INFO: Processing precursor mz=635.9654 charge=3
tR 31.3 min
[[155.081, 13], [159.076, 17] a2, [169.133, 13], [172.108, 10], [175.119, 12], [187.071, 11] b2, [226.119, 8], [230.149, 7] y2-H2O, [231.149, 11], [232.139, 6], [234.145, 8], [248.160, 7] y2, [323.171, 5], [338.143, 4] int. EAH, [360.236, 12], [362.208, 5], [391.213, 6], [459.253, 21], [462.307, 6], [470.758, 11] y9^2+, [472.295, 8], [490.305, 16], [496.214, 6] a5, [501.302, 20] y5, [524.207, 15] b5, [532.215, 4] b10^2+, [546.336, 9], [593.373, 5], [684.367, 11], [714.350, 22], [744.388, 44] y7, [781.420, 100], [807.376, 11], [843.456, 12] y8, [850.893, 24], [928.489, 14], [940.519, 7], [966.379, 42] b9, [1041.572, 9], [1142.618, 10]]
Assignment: DAEAHPSEEPVNEGPVTK
How sure: 0.90
Close rivals: none
PTMs: none
Precursor error: -0.4 ppm
Source protein: RE1-silencing transcription factor (Rest, Q8VIG1)

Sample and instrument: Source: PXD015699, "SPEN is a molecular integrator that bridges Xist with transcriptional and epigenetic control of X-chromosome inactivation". Organism(s): Mus musculus. Protease for the digest: trypsin. Fragmentation: HCD; instrument: Q Exactive HF-X.